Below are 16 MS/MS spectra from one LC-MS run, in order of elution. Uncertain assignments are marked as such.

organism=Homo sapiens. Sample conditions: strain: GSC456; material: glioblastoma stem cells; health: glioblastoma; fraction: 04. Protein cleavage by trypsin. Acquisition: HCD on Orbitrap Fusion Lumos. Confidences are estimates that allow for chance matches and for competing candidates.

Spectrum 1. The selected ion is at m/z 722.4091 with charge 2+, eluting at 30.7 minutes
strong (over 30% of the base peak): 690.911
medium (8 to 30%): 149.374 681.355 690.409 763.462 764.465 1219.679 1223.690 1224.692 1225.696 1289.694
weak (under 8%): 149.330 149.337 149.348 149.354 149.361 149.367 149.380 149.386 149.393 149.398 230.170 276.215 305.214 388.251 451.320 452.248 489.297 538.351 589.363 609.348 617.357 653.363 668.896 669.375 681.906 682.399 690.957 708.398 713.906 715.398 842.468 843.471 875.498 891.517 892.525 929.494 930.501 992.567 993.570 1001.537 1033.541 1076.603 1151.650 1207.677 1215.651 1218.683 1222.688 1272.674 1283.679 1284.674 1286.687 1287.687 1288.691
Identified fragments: y1 +K[TMTpro] (451.32), y2 +S (538.35), y4 +PQ (763.46), y5 +Q (891.52), y6 +T (992.57), b1 +[TMTpro]-M[Oxidation] (452.25), b3 +TQ (681.36), b2-64 (489.30), b3-64 (617.36), b5-64 (842.47), b6-64 (929.49), a3 (653.36), p-64^2+ (690.41), intact tag (305.21), b5-64 13C (843.47), b6-64 13C (930.50)
Call: [TMTpro]-M[Oxidation]TQPQSK[TMTpro] (prob. 0.90)

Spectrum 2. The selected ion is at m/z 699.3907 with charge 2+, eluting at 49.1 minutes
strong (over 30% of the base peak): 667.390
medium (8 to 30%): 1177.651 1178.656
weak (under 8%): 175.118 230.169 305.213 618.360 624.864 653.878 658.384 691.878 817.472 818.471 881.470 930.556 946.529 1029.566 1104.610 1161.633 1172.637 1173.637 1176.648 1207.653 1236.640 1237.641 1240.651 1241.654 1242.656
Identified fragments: y1 +R (175.12), y8 (818.47), y9 +Q (946.53), b5 (881.47), b5-64 (817.47), b6-64 (930.56), p-64^2+ (667.39), intact tag (305.21)
Call: [TMTpro]-M[Oxidation]QSTLISAAR (prob. 0.90)

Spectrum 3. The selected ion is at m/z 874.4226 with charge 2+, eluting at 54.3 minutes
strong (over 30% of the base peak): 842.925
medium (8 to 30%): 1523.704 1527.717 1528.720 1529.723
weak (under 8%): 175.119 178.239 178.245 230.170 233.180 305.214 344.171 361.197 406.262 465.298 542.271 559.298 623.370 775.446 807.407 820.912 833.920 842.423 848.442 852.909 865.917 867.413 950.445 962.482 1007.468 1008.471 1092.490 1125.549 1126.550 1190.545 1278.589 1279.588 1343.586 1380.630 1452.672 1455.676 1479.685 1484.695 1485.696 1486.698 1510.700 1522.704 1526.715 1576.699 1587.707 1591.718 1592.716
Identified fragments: y1 +R (175.12), y2 +W (361.20), y4 +PT (559.30), y7 +NNY (950.45), b1 +[TMTpro]-T (406.26), y2-17 (344.17), y4-17 (542.27), y11-64 (1278.59), b6-64 (848.44), b7-64 (962.48), b7-18 (1008.47), b8-64 (1125.55), a2 (465.30), p-64^2+ (842.42), intact tag (305.21), b8-64 13C (1126.55)
Call: [TMTpro]-TSGTM[Oxidation]NNYPTWR (prob. 0.90)

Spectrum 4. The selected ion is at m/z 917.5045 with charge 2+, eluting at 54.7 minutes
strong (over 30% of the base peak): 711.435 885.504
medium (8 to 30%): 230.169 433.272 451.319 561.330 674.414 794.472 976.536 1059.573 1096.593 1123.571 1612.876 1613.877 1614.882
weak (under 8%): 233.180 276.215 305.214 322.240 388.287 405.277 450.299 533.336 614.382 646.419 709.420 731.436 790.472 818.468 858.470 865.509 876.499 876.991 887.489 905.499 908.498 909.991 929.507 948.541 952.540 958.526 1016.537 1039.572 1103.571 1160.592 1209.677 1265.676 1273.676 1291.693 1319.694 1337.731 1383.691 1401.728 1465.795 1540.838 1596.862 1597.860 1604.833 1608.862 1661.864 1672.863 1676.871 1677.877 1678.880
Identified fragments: y1 +K[TMTpro] (451.32), y2 +Y (614.38), y3 +P (711.44), y4 +M[Oxidation] (858.47), y5 +A (929.51), y6 +S (1016.54), y7 +S (1103.57), y8 +G (1160.59), y9 +I (1273.68), y10 +Q (1401.73), b1 +[TMTpro]-Q (433.27), b2 +Q (561.33), b3 +I (674.41), b4 +G (731.44), b5 +S (818.47), b6 +S (905.50), b7 +A (976.54), b8 +M[Oxidation] (1123.57), b10 +PY (1383.69), y4-64 (794.47), y5-64 (865.51), y6-64 (952.54), y7-64 (1039.57), y8-64 (1096.59), y9-64 (1209.68), y10-64 (1337.73), b6-18 (887.49), b7-18 (958.53), b8-64 (1059.57), b10-64 (1319.69), a1 (405.28), a2 (533.34), a3 (646.42), a5 (790.47), a7 (948.54), p-64^2+ (885.50), p-18^2+ (908.50), intact tag (305.21)
Call: [TMTpro]-QQIGSSAM[Oxidation]PYK[TMTpro] (prob. 0.99)

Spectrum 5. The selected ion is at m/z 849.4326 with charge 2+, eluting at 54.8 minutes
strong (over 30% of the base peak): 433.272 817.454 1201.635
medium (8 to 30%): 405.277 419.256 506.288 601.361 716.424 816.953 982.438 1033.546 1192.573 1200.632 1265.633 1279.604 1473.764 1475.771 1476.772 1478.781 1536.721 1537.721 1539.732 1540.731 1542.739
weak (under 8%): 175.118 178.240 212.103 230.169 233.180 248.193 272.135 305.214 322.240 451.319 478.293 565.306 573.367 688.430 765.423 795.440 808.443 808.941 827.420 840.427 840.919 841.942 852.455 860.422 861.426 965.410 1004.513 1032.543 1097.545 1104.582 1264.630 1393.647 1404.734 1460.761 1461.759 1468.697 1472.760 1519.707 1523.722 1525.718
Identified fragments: y1 +R (175.12), y8 (982.44), y10 +PL (1192.57), y11 +S (1279.60), b1 +[TMTpro]-N (419.26), b2 +S (506.29), b4 +PL (716.42), y8-17 (965.41), a2 (478.29), a4 (688.43), p-18^2+ (840.43), p-17^2+ (840.92), intact tag (305.21)
Call: [TMTpro]-NSPLPNC[Carbamidomethyl]TYATR (prob. 0.90)
Probably mixed in: [TMTpro]-QPAPM[Oxidation]STVLYNR (2+), giving y4 (565.31), b3 (601.36), y6 (765.42), y7 (852.46), y11 (1264.63)

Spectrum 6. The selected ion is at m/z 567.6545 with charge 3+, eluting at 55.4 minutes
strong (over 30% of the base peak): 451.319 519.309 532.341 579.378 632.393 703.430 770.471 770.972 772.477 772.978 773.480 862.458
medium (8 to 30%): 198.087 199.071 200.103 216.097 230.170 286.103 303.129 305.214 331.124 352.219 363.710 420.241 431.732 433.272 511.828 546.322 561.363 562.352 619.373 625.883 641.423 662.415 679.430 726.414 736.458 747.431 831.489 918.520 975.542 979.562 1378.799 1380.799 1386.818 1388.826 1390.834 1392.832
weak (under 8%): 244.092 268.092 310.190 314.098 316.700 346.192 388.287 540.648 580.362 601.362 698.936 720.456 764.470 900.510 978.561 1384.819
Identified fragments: y1 +K[TMTpro] (451.32), y2 +Q (579.38), y3 +M[Oxidation] (726.41), y3^2+ (363.71), b1 +[TMTpro]-Q (433.27), b2 +V (532.34), b3 +S (619.37), b4 +Q (747.43), b5 +D (862.46), b6 +L (975.54), y2-18 (561.36), y2-17 (562.35), y3-64 (662.42), b3-18 (601.36), p-64^3+ (546.32), internal-SQD (331.12), intact tag (305.21)
Call: [TMTpro]-QVSQDLM[Oxidation]QK[TMTpro] (prob. 0.99)

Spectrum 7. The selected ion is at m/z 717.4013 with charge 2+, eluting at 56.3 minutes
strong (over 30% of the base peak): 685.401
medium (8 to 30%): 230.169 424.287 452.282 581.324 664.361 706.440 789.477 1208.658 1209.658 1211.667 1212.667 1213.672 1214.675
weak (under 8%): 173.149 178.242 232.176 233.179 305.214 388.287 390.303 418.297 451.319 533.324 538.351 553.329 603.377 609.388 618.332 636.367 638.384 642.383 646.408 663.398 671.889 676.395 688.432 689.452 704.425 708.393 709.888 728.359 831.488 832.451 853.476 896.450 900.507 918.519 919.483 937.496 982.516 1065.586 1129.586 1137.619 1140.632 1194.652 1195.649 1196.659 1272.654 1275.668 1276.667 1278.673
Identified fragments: y1 +K[TMTpro] (451.32), y2 +S (538.35), y3 +A (609.39), y4 +P (706.44), y5 +M[Oxidation] (853.48), y6 +E (982.52), b1 +[TMTpro]-F (452.28), b2 +E (581.32), b3 +M[Oxidation] (728.36), b5 +PA (896.45), y4-18 (688.43), y5-64 (789.48), y6-64 (918.52), b3-64 (664.36), b5-64 (832.45), b6-64 (919.48), a1 (424.29), a2 (553.33), p-64^2+ (685.40), p-18^2+ (708.39), intact tag (305.21)
Call: [TMTpro]-FEM[Oxidation]PASK[TMTpro] (prob. 0.99)

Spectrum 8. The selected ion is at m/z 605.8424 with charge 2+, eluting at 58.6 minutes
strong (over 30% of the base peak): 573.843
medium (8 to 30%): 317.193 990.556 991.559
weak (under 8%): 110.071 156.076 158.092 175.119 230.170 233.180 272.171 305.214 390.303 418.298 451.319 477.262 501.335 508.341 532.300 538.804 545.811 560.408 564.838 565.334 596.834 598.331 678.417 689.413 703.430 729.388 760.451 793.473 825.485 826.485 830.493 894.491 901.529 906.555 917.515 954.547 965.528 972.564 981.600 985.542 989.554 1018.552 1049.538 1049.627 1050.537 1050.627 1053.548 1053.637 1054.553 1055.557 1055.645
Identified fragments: y1 +R (175.12), y3 +AA (317.19), b1 +[TMTpro]-L (418.30), b2 +M[Oxidation] (565.33), b3 +I (678.42), b5 +TD (894.49), b6 +A (965.53), y1-17 (158.09), y7-64 (729.39), b2-64 (501.34), b5-64 (830.49), b6-64 (901.53), b7-64 (972.56), b7-18 (1018.55), a1 (390.30), p-64^2+ (573.84), p-18^2+ (596.83), intact tag (305.21)
Call: [TMTpro]-LM[Oxidation]ITDAAR (prob. 0.90)

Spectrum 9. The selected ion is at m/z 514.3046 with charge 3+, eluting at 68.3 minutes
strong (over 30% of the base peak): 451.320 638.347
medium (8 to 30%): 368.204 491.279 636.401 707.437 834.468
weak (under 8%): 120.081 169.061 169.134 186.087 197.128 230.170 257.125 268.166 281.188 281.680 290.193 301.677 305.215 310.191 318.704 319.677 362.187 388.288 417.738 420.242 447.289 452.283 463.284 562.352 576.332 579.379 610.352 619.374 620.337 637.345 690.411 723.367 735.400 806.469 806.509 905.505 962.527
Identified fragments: y1 +K[TMTpro] (451.32), y2 +Q (579.38), y2^2+ (290.19), y3 +G (636.40), y3^2+ (318.70), y4 +A (707.44), y5 +V (806.51), y6^2+ +P (452.28), b1 +[TMTpro]-D (420.24), b2 +A (491.28), b3 +F (638.35), b4 +P (735.40), b5 +V (834.47), b6 +A (905.51), b7 +G (962.53), y2-17 (562.35), y2-17^2+ (281.68), y3-17 (619.37), y3-17^2+ (310.19), y4-17 (690.41), b3-18 (620.34), a2 (463.28), a3 (610.35), a5 (806.47), internal-PV-28 (169.13), internal-GQ (186.09), internal-PV (197.13), internal-AGQ (257.13), internal-PVA (268.17), imm(F) (120.08), intact tag (305.22)
Call: [TMTpro]-DAFPVAGQK[TMTpro] (prob. 0.99)

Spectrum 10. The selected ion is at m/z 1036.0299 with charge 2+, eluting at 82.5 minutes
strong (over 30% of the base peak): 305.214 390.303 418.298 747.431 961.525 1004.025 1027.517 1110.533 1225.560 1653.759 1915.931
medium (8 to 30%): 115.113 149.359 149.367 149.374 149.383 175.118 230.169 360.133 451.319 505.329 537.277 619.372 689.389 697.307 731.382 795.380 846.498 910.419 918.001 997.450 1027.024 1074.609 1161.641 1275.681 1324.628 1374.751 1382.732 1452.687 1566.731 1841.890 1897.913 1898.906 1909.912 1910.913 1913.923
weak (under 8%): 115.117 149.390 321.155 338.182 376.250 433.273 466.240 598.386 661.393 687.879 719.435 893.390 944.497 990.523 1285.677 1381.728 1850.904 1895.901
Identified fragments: y1 +R (175.12), y2 +Y (338.18), y3 +Q (466.24), y4 +A (537.28), y5 +C[Carbamidomethyl] (697.31), y7 +NV (910.42), y8 +S (997.45), y9 +L (1110.53), y10 +D (1225.56), y11 +V (1324.63), y12 +Q (1452.69), y13 +N (1566.73), y14 +S (1653.76), b1 +[TMTpro]-I (418.30), b2 +S (505.33), b3 +N (619.37), b4 +Q (747.43), b5 +V (846.50), b6 +D (961.53), b7 +L (1074.61), b8 +S (1161.64), b9 +N (1275.68), b10 +V (1374.75), y2-17 (321.16), y7-17 (893.39), b6-17 (944.50), a1 (390.30), a4 (719.44), p-18^2+ (1027.02), p-17^2+ (1027.52), internal-C[Carbamidomethyl]AQ (360.13), intact tag (305.21)
Call: [TMTpro]-ISNQVDLSNVC[Carbamidomethyl]AQYR (prob. 0.99)

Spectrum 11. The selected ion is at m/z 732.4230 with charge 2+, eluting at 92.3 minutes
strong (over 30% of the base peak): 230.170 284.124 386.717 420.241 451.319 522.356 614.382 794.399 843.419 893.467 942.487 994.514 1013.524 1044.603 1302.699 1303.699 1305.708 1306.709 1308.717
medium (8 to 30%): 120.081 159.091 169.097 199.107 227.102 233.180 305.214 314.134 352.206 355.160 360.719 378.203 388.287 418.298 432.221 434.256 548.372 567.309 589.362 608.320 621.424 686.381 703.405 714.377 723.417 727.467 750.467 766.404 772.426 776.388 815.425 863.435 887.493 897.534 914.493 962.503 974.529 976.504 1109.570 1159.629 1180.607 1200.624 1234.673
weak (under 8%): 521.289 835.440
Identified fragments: y1 +K[TMTpro] (451.32), y2 +A (522.36), y3 +V (621.42), y4 +E (750.47), y5 +F (897.53), y6 +F (1044.60), b1 +[TMTpro]-D (420.24), b2 +F (567.31), b3 +F (714.38), b4 +E (843.42), b5 +V (942.49), b6 +A (1013.52), a3 (686.38), a4 (815.43), a5 (914.49), p-18^2+ (723.42), imm(F) (120.08), intact tag (305.21)
Call: [TMTpro]-DFFEVAK[TMTpro] (prob. 0.99)

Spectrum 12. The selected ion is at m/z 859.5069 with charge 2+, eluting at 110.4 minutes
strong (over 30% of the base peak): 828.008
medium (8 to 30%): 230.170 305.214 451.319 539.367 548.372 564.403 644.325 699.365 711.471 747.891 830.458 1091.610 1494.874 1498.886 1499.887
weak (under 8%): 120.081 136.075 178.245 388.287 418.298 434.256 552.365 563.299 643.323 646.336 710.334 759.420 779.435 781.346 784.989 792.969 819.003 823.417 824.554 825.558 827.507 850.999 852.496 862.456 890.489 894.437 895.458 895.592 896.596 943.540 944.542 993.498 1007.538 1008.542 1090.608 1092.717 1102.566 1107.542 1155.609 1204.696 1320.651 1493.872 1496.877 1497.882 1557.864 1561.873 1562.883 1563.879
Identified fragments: y1 +K[TMTpro] (451.32), y2 +L (564.40), y3 +F (711.47), y4 +L (824.55), y5 +A (895.59), b1 +[TMTpro]-E (434.26), b2 +E (563.30), b3 +M[Oxidation] (710.33), b4 +L (823.42), b6 +AL (1007.54), b3-64 (646.34), b4-64 (759.42), b5-64 (830.46), b6-64 (943.54), b7-64 (1090.61), p-64^2+ (827.51), p-17^2+ (851.00), imm(F) (120.08), intact tag (305.21)
Call: [TMTpro]-EEM[Oxidation]LALFLK[TMTpro] (prob. 0.99)

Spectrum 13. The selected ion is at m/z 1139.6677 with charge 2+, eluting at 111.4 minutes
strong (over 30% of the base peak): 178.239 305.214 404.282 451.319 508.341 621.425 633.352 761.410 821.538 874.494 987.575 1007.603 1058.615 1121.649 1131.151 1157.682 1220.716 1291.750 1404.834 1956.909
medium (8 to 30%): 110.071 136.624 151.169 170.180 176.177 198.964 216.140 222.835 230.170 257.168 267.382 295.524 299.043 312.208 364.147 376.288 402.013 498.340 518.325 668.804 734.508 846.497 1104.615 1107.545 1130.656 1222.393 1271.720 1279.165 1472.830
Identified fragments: y1 +K[TMTpro] (451.32), y2 +G (508.34), y3 +L (621.43), y4 +L (734.51), y5 +S (821.54), y7 +GE (1007.60), y8 +N (1121.65), y9 +V (1220.72), y10 +A (1291.75), y11 +I (1404.83), b1 +[TMTpro]-V (404.28), b2 +N (518.33), b3 +D (633.35), b4 +Q (761.41), b5 +L (874.49), b6 +I (987.58), b7 +A (1058.62), b8 +V (1157.68), b9 +N (1271.72), y8-17 (1104.62), a1 (376.29), a5 (846.50), p-18^2+ (1130.66), p-17^2+ (1131.15), intact tag (305.21)
Call: [TMTpro]-VNDQLIAVNGESLLGK[TMTpro] (prob. 0.99)

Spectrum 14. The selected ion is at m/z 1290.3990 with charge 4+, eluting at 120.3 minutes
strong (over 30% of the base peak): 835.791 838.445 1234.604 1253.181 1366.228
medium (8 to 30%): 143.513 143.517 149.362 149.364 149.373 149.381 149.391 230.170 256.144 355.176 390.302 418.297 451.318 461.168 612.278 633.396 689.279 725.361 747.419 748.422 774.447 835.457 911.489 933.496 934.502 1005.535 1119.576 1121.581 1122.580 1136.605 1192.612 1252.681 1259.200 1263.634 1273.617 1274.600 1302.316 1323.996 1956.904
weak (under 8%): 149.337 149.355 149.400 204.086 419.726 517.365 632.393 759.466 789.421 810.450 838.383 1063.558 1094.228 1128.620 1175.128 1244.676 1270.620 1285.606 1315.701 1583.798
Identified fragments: y1 +K[TMTpro] (451.32), y16^2+ (1252.68), y16^3+ (835.46), b2 +[TMTpro]-C[Carbamidomethyl]M[Oxidation] (612.28), b3 +L (725.36), b4 +L (838.45), b6 +PW (1121.58), b7 +A (1192.61), b4-64 (774.45), b7-64 (1128.62), a4 (810.45), internal-PWA (355.18), internal-PTDM[Oxidation] (461.17), internal-PTDM[Oxidation]LD (689.28), y16^2+ 13C (1253.18)
Call: [TMTpro]-C[Carbamidomethyl]M[Oxidation]LLPWAPTDM[Oxidation]LDLSSC[Carbamidomethyl]TPEPPAEHYQAILEENK[TMTpro]EK[TMTpro] (prob. 0.60)

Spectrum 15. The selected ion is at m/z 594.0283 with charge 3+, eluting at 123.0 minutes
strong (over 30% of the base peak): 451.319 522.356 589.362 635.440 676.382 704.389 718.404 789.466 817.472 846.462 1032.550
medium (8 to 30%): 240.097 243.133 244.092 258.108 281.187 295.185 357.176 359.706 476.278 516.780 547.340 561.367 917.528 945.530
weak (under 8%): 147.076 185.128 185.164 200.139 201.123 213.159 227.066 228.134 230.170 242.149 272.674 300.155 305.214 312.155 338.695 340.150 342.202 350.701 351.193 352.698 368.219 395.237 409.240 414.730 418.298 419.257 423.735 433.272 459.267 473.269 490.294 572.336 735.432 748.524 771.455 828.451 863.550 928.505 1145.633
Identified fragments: y1 +K[TMTpro] (451.32), y2 +A (522.36), y3 +L (635.44), y4 +I (748.52), y5 +D (863.55), b1 +[TMTpro]-L (418.30), b2 +E (547.34), b3 +E (676.38), b4 +L (789.47), b5 +Q (917.53), b6 +D (1032.55), b7 +I (1145.63), b4-18 (771.46), internal-DIL (342.20), internal-LQD (357.18), intact tag (305.21)
Call: [TMTpro]-LEELQDILAK[TMTpro] (prob. 0.99)

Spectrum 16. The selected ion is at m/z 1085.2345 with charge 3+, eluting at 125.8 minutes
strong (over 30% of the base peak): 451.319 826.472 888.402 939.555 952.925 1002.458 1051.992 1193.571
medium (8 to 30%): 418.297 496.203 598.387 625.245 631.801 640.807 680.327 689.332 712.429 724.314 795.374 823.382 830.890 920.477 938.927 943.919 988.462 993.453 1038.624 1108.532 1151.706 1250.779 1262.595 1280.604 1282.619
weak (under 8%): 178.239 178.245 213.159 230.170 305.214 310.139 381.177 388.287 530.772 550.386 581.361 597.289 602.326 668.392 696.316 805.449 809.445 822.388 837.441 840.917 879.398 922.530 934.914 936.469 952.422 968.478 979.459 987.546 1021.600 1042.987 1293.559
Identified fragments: y1 +K[TMTpro] (451.32), y2 +F (598.39), y3 +N (712.43), y4 +N (826.47), y5 +L (939.56), y6 +V (1038.62), y7 +I (1151.71), y8 +V (1250.78), y15^2+ (987.55), b1 +[TMTpro]-I (418.30), b2 +Y (581.36), b3 +S (668.39), b4 +H (805.45), b5 +D (920.48), b8 +GTD (1193.57), b8^2+ (597.29), b9 +S (1280.60), b9^2+ (640.81), b10^2+ +P (689.33), b12^2+ +PD (795.37), b13^2+ +A (830.89), b14^2+ +D (888.40), b15^2+ +E (952.93), b16^2+ +V (1002.46), b17^2+ +V (1051.99), b18^2+ +I (1108.53), y4-17 (809.45), y5-17 (922.53), y6-17 (1021.60), b7-18^2+ (530.77), b9-18 (1262.60), b9-18^2+ (631.80), b10-18^2+ (680.33), b14-18^2+ (879.40), b15-18^2+ (943.92), b16-18^2+ (993.45), b17-18^2+ (1042.99), internal-VI (213.16), internal-PPD (310.14), internal-PPDA (381.18), internal-PPDAD (496.20), internal-PPDADE (625.25), intact tag (305.21)
Call: [TMTpro]-IYSHDGTDSPPDADEVVIVLNNFK[TMTpro] (prob. 0.99)